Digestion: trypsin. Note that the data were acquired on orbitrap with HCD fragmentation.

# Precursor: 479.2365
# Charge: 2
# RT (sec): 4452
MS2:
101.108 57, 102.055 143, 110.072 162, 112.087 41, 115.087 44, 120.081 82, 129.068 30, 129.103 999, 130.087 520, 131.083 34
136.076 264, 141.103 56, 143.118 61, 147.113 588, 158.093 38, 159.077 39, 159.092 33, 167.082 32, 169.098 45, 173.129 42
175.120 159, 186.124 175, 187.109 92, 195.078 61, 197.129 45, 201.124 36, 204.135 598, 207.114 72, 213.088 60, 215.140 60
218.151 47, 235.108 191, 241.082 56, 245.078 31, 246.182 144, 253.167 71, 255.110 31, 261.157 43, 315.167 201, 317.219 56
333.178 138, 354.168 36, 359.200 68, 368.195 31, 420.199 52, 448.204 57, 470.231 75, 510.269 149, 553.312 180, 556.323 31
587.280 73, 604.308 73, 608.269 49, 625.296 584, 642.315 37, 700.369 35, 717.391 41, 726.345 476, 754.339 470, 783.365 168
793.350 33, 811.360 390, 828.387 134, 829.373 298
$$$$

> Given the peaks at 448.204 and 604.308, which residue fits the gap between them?
The two peaks differ by 156.104; this matches arginine (R), residue mass 156.101.

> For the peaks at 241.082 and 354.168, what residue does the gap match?
The distance between the peaks is 113.086, which fits the residue mass of leucine or isoleucine (L/I), 113.084.

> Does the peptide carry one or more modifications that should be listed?
The answer is yes: cyclisation to pyroglutamate on the N-terminus.

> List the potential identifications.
{"[-17.0265]-QELRDEGK": "99%"}

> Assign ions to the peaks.
129.10 (y1-H2O); 204.14 (y2); 147.11 (y1); 625.30 (b5); 130.09 (y1-NH3); 726.35 (a6); 754.34 (b6); 811.36 (b7); 315.17 (y3-H2O); 186.12 (y2-H2O); 783.37 (a7); 510.27 (b4); 102.06 (imm E); 333.18 (y3); 187.11 (y2-NH3); 470.23 (p-H2O^2); 587.28 (y5-NH3); 604.31 (y5); 359.20 (y6^2); 213.09 (a2); 448.20 (y4); 101.11 (imm K); 241.08 (b2); 608.27 (b5-NH3); 717.39 (y6); 112.09 (imm R-NH3); 354.17 (b3); 700.37 (y6-NH3); 793.35 (b7-H2O); 245.08 (DE internal)

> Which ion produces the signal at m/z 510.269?
m/z: 510.269 | Ion: b4 | Description: the first 4 residues (QELR), charge 1+

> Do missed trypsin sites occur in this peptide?
Yes, 1: after R4.

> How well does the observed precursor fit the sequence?
We calculate m/z 479.2354, so the error is +2.2 ppm.

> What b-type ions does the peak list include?
b2, b3, b4, b5, b6 and b7.